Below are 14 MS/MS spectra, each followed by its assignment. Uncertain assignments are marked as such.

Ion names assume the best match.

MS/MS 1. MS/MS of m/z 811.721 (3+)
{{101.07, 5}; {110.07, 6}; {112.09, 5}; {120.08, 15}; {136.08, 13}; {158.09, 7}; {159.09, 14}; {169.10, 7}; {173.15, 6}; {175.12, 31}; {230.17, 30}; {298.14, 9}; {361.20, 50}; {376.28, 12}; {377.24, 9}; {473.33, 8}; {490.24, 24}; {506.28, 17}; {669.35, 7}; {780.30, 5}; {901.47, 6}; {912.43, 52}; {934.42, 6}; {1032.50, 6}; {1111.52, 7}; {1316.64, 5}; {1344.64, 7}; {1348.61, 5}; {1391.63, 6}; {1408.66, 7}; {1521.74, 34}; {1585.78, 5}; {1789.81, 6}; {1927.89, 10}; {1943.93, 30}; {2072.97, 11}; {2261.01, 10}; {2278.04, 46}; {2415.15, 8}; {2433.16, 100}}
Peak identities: no ion series assigned
Possible peptides: unidentified

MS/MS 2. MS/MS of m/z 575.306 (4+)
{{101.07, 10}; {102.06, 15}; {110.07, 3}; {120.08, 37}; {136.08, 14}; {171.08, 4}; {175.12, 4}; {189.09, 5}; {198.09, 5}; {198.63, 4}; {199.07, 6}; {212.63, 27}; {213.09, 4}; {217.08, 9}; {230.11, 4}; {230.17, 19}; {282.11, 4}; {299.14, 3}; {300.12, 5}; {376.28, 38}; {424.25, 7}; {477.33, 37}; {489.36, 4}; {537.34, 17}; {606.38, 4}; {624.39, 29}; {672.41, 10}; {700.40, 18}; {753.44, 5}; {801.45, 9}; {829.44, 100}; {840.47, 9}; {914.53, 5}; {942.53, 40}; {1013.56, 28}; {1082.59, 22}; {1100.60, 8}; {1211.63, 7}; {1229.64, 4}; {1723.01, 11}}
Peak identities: imm(Q) = 101.07, imm(E) = 102.06, imm(H) = 110.07, imm(F) = 120.08, imm(Y) = 136.08, int(SE-28) = 189.09, int(SE-18) = 199.07, b1^2 = 212.63, int(SE) = 217.08, int(TQ) = 230.11, cleaved tag = 230.17, y1 = 376.28, b1 = 424.25, y2 = 477.33, b2 = 537.34, y3-18 = 606.38, y3 = 624.39, a3 = 672.41, b3 = 700.40, y4 = 753.44, a4 = 801.45, b4 = 829.44, y5 = 840.47, a5 = 914.53, b5 = 942.53, b6 = 1013.56, b7-18 = 1082.59, b7 = 1100.60, b8-18 = 1211.63, b8 = 1229.64
Possible peptides:
1) (tmt)-H(cam)LYEIASETQSEFTK(tmt) [very likely, 90%]
Mods: a TMT 6/10/11-plex tag on the N-terminus, carbamidomethylation on H1 and a TMT 6/10/11-plex tag on K15 | Formula: C97[13C]8H162N22[15N]2O33 | Bond coverage: 13 of 14 | Order not shown by the fragments: T9-Q10

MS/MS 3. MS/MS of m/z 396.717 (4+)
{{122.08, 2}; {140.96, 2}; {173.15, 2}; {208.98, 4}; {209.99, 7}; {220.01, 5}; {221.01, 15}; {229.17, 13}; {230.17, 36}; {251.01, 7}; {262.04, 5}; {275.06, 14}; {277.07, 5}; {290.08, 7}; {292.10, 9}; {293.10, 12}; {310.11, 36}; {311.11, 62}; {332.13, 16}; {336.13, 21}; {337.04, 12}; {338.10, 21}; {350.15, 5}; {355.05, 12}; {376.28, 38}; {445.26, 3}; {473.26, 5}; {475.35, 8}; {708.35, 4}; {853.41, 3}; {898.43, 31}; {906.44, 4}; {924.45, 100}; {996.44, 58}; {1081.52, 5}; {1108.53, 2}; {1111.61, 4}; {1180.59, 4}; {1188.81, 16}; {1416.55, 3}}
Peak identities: cleaved tag = 230.17, y1 = 376.28, a3 = 445.26, b3 = 473.26, y2 = 475.35, b7 = 996.44, y7 = 1111.61
Possible peptides:
1) (tmt)-GGEIWADLVK(tmt) with a calcium ion in place of two protons (+37.947 Da); the site is not settled [toss-up, 40%]

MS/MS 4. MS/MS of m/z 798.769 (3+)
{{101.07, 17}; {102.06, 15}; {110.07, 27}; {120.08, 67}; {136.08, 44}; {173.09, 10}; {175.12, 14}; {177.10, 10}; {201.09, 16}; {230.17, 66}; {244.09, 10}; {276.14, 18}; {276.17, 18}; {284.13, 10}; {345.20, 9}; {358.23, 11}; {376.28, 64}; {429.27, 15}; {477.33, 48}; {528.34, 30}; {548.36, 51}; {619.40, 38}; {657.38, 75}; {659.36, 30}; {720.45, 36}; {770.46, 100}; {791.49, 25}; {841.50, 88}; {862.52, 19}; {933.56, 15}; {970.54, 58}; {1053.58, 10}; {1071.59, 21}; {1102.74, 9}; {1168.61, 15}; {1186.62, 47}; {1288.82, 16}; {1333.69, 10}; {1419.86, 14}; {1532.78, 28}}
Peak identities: imm(Q) = 101.07, imm(E) = 102.06, imm(F) = 120.08, int(AT) = 173.09, int(AE) = 201.09, cleaved tag = 230.17, int(FQ) = 276.14, b1 = 358.23, y1 = 376.28, b2 = 429.27, y2 = 477.33, b3 = 528.34, y3 = 548.36, y4 = 619.40, b4 = 657.38, y5 = 720.45, b5 = 770.46, y6 = 791.49, b6 = 841.50, y7 = 862.52, y8 = 933.56, b7 = 970.54, b8-18 = 1053.58, b8 = 1071.59, b9-18 = 1168.61, b9 = 1186.62, b10 = 1333.69, b12 = 1532.78
Possible peptides:
1) (tmt)-QAVEIAETN(deam)FQAAATAATK(tmt) [near certain, 98%]
Mods: a TMT 6/10/11-plex tag on the N-terminus, deamidation on N9 and a TMT 6/10/11-plex tag on K19 | Formula: C99[13C]8H174N24[15N]2O35 | Bond coverage: 18 of 18 | Order not shown by the fragments: none

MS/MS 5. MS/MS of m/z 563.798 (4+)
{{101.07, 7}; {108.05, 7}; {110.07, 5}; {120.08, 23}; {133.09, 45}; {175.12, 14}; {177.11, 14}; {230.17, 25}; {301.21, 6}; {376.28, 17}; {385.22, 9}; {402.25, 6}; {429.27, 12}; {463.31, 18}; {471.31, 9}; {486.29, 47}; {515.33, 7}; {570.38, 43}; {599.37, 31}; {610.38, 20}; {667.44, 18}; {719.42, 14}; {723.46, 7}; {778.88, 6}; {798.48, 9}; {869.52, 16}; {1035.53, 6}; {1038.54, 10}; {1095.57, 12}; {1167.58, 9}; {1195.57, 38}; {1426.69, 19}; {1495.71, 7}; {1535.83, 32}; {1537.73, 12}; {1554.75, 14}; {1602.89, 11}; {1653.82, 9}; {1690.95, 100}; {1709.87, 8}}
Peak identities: imm(Q) = 101.07, imm(F) = 120.08, y1 = 175.12, cleaved tag = 230.17, b1 = 301.21, y3-17 = 385.22, y3 = 402.25, b2 = 429.27, b3 = 486.29, y4 = 515.33, b4 = 599.37, y6 = 719.42, a9 = 1167.58, b9 = 1195.57, y13 = 1426.69, y14-17 = 1537.73, y14 = 1554.75, y15 = 1653.82
Possible peptides:
1) (tmt)-AQGLVQAMEIAGPGFINLR plus a calcium ion in place of two protons (+37.947 Da), site not determined [very likely, 90%]

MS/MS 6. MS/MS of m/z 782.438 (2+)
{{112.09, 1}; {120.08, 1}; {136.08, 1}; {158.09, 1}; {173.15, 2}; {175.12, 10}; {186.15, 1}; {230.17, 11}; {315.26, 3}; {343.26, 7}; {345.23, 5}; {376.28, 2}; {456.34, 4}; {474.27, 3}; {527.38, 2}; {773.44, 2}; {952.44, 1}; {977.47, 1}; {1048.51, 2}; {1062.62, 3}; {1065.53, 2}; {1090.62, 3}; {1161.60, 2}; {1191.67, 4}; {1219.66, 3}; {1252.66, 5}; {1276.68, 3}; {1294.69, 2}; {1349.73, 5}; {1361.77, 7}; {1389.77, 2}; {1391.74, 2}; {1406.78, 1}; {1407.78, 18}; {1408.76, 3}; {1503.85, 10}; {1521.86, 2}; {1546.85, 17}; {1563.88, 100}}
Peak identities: imm(R-17) = 112.09, y1-17 = 158.09, y1 = 175.12, cleaved tag = 230.17, a1 = 315.26, b1 = 343.26, y3 = 345.23, b2 = 456.34, y4 = 474.27, b3 = 527.38, precursor-18^2 = 773.44, a8 = 1062.62, b8 = 1090.62, a9 = 1191.67, b9 = 1219.66, b10 = 1276.68, a11 = 1361.77, b11 = 1389.77, precursor = 1563.88
Possible peptides:
1) (tmt)-LIAPIAMEEGLR + a sodium ion in place of a proton (+21.982 Da) (site open) [very likely, 90%]

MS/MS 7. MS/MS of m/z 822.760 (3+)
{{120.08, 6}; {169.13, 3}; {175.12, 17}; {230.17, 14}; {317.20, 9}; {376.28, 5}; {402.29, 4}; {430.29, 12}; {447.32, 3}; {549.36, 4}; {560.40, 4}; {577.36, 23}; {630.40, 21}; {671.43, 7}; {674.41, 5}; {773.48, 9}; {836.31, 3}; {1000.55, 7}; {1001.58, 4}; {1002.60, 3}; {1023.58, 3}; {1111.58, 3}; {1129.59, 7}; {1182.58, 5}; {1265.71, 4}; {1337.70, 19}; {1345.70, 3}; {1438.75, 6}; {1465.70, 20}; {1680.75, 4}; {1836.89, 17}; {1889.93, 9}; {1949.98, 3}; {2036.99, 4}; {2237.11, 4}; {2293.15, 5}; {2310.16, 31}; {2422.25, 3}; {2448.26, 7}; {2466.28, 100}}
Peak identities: imm(F) = 120.08, y1 = 175.12, cleaved tag = 230.17, b1 = 317.20, a2 = 402.29, b2 = 430.29, a3 = 549.36, b3 = 577.36, y5 = 630.40, b4 = 674.41, b5 = 773.48, y9 = 1000.55, b7 = 1023.58, y10-18 = 1111.58, y10 = 1129.59, b11 = 1337.70, b16 = 1836.89, y18 = 1889.93, b17 = 1949.98, y19 = 2036.99, precursor = 2466.28
Possible peptides:
1) (tmt)-SLFPVIDAAGDEPSADLLTQR, carrying a sodium ion in place of a proton (+21.982 Da) at an undetermined site [toss-up, 45%]
2) (tmt)-SIFPVIDAAGDEPSADLLTQR with a sodium ion in place of a proton (+21.982 Da) (unlocalised) [toss-up, 45%]
Leucine and isoleucine cannot be told apart here.

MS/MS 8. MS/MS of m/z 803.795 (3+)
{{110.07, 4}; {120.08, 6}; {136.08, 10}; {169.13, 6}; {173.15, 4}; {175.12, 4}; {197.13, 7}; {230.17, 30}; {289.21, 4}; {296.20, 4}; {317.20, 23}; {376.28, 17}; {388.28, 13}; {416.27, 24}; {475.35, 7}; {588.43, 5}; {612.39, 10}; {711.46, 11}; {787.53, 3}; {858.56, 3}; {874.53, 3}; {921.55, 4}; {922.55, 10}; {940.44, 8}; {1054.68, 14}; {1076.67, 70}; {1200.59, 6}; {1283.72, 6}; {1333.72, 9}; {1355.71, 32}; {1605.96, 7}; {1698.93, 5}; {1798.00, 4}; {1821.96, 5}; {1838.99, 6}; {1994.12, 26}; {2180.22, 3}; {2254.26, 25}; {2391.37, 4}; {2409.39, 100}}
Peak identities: imm(Y) = 136.08, int(VP-28) = 169.13, int(VP) = 197.13, cleaved tag = 230.17, a1 = 289.21, int(VPV) = 296.20, b1 = 317.20, y1 = 376.28, a2 = 388.28, b2 = 416.27, y2 = 475.35, y3 = 588.43, b4 = 612.39, b5 = 711.46, y5 = 787.53, y6 = 858.56, b6 = 874.53, y8 = 1054.68, b11 = 1355.71, y14 = 1698.93, y15 = 1798.00, b16 = 1821.96, y17 = 1994.12, precursor = 2409.39
Possible peptides:
1) (tmt)-SVPVVYSGVTDPVAAQLVK(tmt) + a sodium ion in place of a proton (+21.982 Da) (site open) [very likely, 90%]

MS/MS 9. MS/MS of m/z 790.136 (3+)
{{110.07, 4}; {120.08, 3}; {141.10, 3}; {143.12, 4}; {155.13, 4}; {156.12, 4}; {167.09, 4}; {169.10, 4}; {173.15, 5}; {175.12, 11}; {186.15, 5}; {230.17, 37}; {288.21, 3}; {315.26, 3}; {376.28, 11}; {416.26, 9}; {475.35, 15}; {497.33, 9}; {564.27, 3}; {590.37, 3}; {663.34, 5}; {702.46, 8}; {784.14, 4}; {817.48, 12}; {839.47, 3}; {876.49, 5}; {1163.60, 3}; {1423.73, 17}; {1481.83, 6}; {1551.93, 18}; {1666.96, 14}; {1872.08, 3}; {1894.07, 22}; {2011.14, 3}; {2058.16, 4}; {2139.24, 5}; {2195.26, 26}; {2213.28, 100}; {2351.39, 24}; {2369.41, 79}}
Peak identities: cleaved tag = 230.17, y1 = 376.28, y2 = 475.35, y3 = 590.37, b2 = 702.46, precursor-18^3 = 784.14, b3 = 839.47, b7 = 1481.83, y11 = 1666.96, b11 = 1894.07
Possible peptides:
1) (tmt)-K(tmt)DDK(tmt)GNNIALDVK(tmt) + a sodium ion in place of a proton (+21.982 Da) (site open) [very likely, 90%]

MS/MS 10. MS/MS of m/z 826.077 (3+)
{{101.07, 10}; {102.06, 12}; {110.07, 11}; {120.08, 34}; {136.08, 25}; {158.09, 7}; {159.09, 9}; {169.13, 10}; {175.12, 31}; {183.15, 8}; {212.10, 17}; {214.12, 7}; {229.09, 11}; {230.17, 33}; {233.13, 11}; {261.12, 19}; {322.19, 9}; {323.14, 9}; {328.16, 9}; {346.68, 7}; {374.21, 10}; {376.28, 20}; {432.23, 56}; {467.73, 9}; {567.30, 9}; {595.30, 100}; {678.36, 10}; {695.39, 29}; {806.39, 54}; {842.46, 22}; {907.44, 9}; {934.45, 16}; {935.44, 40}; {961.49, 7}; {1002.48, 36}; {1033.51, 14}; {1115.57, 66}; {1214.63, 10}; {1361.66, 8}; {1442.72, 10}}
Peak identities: imm(Q) = 101.07, imm(F) = 120.08, imm(Y) = 136.08, y1-17 = 158.09, y1 = 175.12, int(PN) = 212.10, int(NV) = 214.12, cleaved tag = 230.17, int(YP-28) = 233.13, int(YP) = 261.12, y2 = 322.19, int(PYI) = 374.21, b2 = 432.23, a3 = 567.30, b3 = 595.30, y5-17 = 678.36, y5 = 695.39, b5 = 806.39, y6 = 842.46, b6 = 934.45, y7 = 1002.48, b7 = 1033.51, y8 = 1115.57, y9 = 1214.63, b10 = 1361.66
Possible peptides:
1) (tmt)-SDYPNQVN(deam)NVLC(cam)FPYIFR [toss-up, 50%]
2) (tmt)-SDYPNQVNN(deam)VLC(cam)FPYIFR [toss-up, 45%]
The site of the modification is ambiguous.

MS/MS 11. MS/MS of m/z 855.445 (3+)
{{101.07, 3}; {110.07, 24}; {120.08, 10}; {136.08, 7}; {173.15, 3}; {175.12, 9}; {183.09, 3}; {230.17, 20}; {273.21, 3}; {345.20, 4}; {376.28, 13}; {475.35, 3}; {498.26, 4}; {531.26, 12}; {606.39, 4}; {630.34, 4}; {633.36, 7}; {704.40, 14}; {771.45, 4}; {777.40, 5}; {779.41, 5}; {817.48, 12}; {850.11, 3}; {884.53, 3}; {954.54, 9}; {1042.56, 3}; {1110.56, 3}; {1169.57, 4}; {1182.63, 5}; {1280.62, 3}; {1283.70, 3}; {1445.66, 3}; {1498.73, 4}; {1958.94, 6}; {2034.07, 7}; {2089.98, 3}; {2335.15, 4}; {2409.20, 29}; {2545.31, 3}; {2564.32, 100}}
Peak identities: imm(F) = 120.08, cleaved tag = 230.17, b1 = 345.20, y1 = 376.28, y2 = 475.35, b3 = 531.26, y3 = 606.39, b4 = 630.34, b5 = 777.40, y19^2 = 1110.56, b17 = 1958.94, y17 = 2034.07, b18 = 2089.98, precursor = 2564.32
Possible peptides:
1) (tmt)-DADVFLGC(cam)STAGVLTAEMVK(tmt) + a sodium ion in place of a proton (+21.982 Da) (site open) [toss-up, 40%]

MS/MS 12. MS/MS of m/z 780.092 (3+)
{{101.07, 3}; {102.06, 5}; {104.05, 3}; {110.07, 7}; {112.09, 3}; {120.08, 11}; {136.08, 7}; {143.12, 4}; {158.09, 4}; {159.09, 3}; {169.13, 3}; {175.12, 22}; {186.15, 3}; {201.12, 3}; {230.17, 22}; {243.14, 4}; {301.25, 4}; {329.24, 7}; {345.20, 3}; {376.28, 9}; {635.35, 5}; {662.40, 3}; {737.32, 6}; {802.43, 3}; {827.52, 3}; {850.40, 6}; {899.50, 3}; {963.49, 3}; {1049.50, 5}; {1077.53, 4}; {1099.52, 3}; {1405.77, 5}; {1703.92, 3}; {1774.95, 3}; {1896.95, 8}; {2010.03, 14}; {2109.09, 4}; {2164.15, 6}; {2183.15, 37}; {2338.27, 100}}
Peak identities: imm(Q) = 101.07, imm(E) = 102.06, imm(R-17) = 112.09, imm(F) = 120.08, y1-17 = 158.09, y1 = 175.12, cleaved tag = 230.17, a1 = 301.25, b1 = 329.24, y5 = 635.35, b7 = 827.52, y8 = 963.49, y10 = 1077.53, b16 = 1703.92, b17 = 1774.95, y19 = 1896.95, y20 = 2010.03, b20 = 2164.15, precursor = 2338.27
Possible peptides:
1) (tmt)-VLGGLGTLVAEGGAQEAFLER with a sodium ion in place of a proton (+21.982 Da) (unlocalised) [toss-up, 40%]

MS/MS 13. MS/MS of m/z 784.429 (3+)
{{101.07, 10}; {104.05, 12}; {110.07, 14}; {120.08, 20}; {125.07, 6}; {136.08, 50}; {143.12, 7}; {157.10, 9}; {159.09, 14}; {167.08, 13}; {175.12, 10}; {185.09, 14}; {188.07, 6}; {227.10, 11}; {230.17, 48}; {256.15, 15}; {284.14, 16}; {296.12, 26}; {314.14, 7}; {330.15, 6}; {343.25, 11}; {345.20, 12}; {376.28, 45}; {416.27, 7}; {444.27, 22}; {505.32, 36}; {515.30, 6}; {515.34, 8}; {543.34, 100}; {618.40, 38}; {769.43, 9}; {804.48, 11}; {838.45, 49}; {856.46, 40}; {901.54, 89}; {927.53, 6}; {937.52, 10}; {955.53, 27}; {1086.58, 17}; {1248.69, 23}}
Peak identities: imm(M) = 104.05, imm(Y) = 136.08, int(PS-28) = 157.10, imm(W) = 159.09, int(PS-18) = 167.08, int(PS) = 185.09, int(PE) = 227.10, cleaved tag = 230.17, int(PW-28) = 256.15, int(PW) = 284.14, int(PES-18) = 296.12, int(PES) = 314.14, b1 = 345.20, y1 = 376.28, a2 = 416.27, b2 = 444.27, y2 = 505.32, a3 = 515.34, b3 = 543.34, y3 = 618.40, b5 = 769.43, y4 = 804.48, b6-18 = 838.45, b6 = 856.46, y5 = 901.54, b7-18 = 937.52, b7 = 955.53, y8 = 1248.69
Possible peptides:
1) (tmt)-DVVPESVM(ox)PSYPWLEK(tmt) selected as M+1 [toss-up, 55%]
2) (tmt)-DVVPESVMP(ox)SYPWLEK(tmt) selected as M+1 [long shot, 35%]
The site of the modification is ambiguous.

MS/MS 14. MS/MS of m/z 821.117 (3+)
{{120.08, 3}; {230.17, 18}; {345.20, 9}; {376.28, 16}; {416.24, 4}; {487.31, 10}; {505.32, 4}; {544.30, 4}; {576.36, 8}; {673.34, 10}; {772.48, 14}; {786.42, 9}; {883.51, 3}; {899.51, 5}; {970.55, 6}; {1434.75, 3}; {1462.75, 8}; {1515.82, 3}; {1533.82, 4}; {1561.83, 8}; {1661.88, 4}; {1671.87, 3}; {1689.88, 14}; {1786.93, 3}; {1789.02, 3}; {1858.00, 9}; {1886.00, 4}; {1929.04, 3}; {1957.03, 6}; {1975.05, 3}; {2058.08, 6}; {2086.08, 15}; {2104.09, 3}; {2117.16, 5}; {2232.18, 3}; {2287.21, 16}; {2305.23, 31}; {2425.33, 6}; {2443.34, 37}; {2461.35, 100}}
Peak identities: no ion series assigned
Possible peptides: unassigned

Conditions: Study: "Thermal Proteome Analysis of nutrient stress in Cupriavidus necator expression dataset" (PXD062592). Derived from Cupriavidus necator H16. Proteins were cut into peptides with trypsin. The instrument used was Q Exactive. Processing: isotope clusters collapsed and converted to charge 1; other peaks left as measured.